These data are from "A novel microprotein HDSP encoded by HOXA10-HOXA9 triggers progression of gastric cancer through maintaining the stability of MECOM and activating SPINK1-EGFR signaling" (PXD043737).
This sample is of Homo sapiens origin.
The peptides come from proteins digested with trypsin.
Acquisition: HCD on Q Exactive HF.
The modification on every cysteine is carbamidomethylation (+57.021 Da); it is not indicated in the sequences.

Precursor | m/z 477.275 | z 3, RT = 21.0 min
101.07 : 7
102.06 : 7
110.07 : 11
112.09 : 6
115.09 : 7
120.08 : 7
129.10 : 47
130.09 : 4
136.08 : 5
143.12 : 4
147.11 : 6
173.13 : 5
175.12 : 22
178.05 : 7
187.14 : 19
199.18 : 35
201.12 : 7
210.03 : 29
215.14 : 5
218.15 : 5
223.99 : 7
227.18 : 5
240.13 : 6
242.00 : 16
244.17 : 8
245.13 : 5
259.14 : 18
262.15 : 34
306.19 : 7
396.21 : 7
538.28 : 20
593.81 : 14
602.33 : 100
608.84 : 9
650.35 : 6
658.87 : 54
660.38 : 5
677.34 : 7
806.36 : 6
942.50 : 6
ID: LLKLREQGTESR [0.99]
Elemental formula: C60H108N20O20
Backbone bonds with an ion: 5 of 11
Source protein: Lamina-associated polypeptide 2, isoform alpha (TMPO, P42166)
Residues: 146-157
Order not shown by the fragments: L4-E10
Ion assignments: y10++ (602.33), y11++ (658.87), a2 (199.18), y2 (262.15), y1 (175.12), y9++ (538.28), y10-NH3++ (593.81), imm Q (101.07), imm E (102.06), imm R-NH3 (112.09), y11-NH3++ (650.35), b2 (227.18), y2-NH3 (245.13)